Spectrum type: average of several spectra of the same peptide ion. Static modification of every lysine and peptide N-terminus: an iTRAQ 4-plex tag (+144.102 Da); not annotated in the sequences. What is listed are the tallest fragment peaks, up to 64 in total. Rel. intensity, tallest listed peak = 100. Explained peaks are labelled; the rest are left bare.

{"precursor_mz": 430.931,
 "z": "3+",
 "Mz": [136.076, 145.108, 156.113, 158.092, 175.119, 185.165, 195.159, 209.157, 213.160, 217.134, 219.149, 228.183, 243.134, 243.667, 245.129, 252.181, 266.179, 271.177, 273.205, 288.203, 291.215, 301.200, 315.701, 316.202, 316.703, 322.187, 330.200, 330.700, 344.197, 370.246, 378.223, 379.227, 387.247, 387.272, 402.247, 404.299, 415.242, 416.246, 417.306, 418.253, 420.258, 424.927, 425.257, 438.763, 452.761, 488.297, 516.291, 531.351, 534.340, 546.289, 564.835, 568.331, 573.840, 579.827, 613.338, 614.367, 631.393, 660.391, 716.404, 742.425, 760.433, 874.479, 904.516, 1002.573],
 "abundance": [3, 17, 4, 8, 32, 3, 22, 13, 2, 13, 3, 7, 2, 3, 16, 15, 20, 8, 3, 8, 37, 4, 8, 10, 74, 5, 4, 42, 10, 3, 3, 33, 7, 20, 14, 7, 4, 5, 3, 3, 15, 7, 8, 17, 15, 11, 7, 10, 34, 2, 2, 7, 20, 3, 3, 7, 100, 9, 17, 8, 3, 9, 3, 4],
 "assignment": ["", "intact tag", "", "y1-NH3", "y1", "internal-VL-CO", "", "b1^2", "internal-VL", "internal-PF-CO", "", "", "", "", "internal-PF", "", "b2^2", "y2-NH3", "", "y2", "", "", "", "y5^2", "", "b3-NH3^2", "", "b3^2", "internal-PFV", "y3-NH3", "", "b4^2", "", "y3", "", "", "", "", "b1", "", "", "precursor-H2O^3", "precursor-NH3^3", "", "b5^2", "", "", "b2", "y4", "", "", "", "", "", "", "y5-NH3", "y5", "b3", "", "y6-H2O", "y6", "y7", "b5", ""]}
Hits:
#1 KNEPFVLR (confidence 99%)
Mods: only the fixed ones | Explained intensity: 58% | Residues whose order the peaks leave open: none

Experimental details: Sample source (organism): Plasmodium falciparum. Fragmentation used: HCD.